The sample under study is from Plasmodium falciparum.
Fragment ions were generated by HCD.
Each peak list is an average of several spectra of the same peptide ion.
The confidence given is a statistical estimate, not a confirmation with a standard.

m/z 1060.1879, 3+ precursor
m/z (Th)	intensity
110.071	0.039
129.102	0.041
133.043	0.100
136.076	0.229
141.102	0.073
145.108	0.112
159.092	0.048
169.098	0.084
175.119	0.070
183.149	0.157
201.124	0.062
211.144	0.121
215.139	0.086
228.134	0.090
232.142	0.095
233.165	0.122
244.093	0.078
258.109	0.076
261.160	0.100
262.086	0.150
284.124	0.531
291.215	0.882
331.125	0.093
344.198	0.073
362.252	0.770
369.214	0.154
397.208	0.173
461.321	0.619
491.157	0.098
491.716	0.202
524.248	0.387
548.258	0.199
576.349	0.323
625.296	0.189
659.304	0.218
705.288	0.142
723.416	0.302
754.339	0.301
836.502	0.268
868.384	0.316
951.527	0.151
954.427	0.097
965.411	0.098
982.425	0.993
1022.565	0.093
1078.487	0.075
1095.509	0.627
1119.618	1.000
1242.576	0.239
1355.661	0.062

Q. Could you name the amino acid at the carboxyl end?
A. K, lysine.

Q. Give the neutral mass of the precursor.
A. The expression (m/z − 1.00728) × 3 evaluates to 3177.542 Da.

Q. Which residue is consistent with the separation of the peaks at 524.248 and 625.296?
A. Difference 101.048, in line with threonine (T) (residue mass 101.048).

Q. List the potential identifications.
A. [+144.1021]-SYETENNIFLTC[+57.0215]SENLPADLFDVAK[+144.1021] [high]

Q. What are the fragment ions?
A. imm(C(cam)) at 133.043, imm(Y) at 136.076, internal PA-CO at 141.102, tag ion at 145.108, internal PA at 169.098, internal LP-CO at 183.149, internal LP at 211.144, internal LT at 215.139, internal NI at 228.134, b_1 at 232.142, internal IF-CO at 233.165, internal EN at 244.093, internal IF at 261.160, internal TC[+57.0215] at 262.086, internal PAD at 284.124, y_1 at 291.215, internal SEN at 331.125, y_2 at 362.252, internal LPAD at 397.208, y_3 at 461.321, internal C[+57.0215]SEN at 491.157, b_3 at 524.248, y_4 at 576.349, b_4 at 625.296, internal PADLFD at 659.304, y_5 at 723.416, b_5 at 754.339, y_6 at 836.502, b_6 at 868.384, y_7 at 951.527, a_7 at 954.427, b_7 at 982.425, y_8 at 1022.565, b_8-NH3 at 1078.487, b_8 at 1095.509, y_9 at 1119.618, b_9 at 1242.576, b_10 at 1355.661